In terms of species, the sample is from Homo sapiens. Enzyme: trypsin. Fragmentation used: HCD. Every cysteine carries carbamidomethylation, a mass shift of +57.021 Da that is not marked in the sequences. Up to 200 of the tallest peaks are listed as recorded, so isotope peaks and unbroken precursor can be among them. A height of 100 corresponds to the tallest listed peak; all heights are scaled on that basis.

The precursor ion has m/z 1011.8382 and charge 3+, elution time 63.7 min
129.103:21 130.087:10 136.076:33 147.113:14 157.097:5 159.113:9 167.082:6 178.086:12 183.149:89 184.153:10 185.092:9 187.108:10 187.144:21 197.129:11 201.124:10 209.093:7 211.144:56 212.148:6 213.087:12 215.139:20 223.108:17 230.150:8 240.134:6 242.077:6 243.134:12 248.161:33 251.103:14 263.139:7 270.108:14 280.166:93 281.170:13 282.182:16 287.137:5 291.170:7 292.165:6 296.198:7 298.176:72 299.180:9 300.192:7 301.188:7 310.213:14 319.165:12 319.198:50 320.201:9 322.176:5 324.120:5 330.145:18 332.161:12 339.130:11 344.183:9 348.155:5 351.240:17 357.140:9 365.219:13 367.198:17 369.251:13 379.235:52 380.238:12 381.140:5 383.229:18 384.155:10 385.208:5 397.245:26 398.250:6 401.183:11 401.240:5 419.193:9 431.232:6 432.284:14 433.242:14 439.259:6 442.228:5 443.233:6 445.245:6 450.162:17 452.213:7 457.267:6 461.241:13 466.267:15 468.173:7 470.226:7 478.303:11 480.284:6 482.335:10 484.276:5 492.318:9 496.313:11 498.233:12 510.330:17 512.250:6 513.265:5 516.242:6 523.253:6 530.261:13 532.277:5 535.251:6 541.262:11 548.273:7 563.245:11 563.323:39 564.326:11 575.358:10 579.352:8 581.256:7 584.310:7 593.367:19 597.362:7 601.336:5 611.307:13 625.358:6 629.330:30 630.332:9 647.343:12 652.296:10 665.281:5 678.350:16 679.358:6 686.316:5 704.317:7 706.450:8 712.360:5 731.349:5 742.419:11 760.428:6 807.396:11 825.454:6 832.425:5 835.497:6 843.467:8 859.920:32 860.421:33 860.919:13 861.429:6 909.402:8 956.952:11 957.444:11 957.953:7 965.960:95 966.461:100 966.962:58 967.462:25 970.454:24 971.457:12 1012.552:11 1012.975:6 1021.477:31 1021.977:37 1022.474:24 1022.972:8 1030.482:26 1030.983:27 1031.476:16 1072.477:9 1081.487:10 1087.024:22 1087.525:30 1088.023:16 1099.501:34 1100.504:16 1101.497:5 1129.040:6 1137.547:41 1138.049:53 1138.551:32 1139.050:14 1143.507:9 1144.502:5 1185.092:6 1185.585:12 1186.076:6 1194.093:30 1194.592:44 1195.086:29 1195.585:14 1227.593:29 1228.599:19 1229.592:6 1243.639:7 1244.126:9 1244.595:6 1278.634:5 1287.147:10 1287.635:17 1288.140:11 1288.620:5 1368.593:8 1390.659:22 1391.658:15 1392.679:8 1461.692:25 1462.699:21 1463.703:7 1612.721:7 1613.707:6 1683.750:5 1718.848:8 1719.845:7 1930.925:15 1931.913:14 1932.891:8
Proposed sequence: YSPLSVLTIEPDGSIAYKEYEDMIATK, near certain, 99%
Calculated monoisotopic mass: 3032.4940 Da
Explained intensity: 74%
Bonds covered: 22 of 26
Source protein: Growth/differentiation factor 9 (GDF9, O60383)
Species: Homo sapiens
Fragment matches: 147.113 y1, 248.161 y2, 319.198 y3, 432.284 y4, 563.323 y5, 678.350 y6, 807.396 y7, 970.454 y8, 1099.501 y9, 1227.593 y10, 1390.659 y11, 1461.692 y12, 731.349 y12++, 1718.848 y15, 859.920 y15++, 1930.925 y17, 965.960 y17++, 1030.482 y18++, 1087.024 y19++, 1137.547 y20++, 1194.093 y21++, 1287.147 y23++, 251.103 b2, 348.155 b3, 461.241 b4, 548.273 b5, 647.343 b6, 760.428 b7, 129.103 y1-H2O, 130.087 y1-NH3, 230.150 y2-H2O, 301.188 y3-H2O, 1081.487 y9-H2O, 956.952 y17-H2O++, 1021.477 y18-H2O++, 1129.040 y20-NH3++, 1185.092 y21-H2O++, 1185.585 y21-NH3++, 1278.634 y23-NH3++, 330.145 b3-H2O, 443.233 b4-H2O, 530.261 b5-H2O, 629.330 b6-H2O, 742.419 b7-H2O, 843.467 b8-H2O, 223.108 a2, 433.242 a4, 157.097 int SP-CO, 159.113 int SV-CO, 167.082 int SP-H2O, 183.149 int PL-CO, 185.092 int SP, 187.108 int SV, 187.144 int LT-CO, 197.129 int LT-H2O, 201.124 int LS, 211.144 int PL, 213.087 int PD, 215.139 int LT, 243.134 int IE, 270.108 int PDG, 280.166 int SPL-H2O, 282.182 int LSV-H2O, 292.165 int YK, 298.176 int SPL, 300.192 int LSV, 344.183 int TIE, 357.140 int PDGS, 385.208 int SPLS, 397.245 int PLSV, 401.240 int SVLT, 457.267 int LTIE, 470.226 int PDGSI, 510.330 int PLSVL, 541.262 int PDGSIA, 136.076 immonium Y, 184.153 int PL-CO isotope, 212.148 int PL isotope, 281.170 int SPL-H2O isotope, 299.180 int SPL isotope, 320.201 y3 isotope, 398.250 int PLSV isotope, 564.326 y5 isotope, 630.332 b6-H2O isotope, 679.358 y6 isotope, 860.421 y15++ isotope, 860.919 y15++ 2nd isotope, 966.461 y17++ isotope, 966.962 y17++ 2nd isotope, 967.462 y17++ 3rd isotope, 971.457 y8 isotope, 1021.977 y18-H2O++ isotope, 1022.474 y18-H2O++ 2nd isotope, 1022.972 y18-H2O++ 3rd isotope, 1030.983 y18++ isotope, 1031.476 y18++ 2nd isotope, 1087.525 y19++ isotope, 1088.023 y19++ 2nd isotope, 1100.504 y9 isotope, 1138.049 y20++ isotope, 1138.551 y20++ 2nd isotope, 1139.050 y20++ 3rd isotope, 1194.592 y21++ isotope, 1195.086 y21++ 2nd isotope, 1195.585 y21++ 3rd isotope, 1228.599 y10 isotope, 1229.592 y10 2nd isotope, 1391.658 y11 isotope, 1462.699 y12 isotope, 1463.703 y12 2nd isotope, 1719.845 y15 isotope, 1931.913 y17 isotope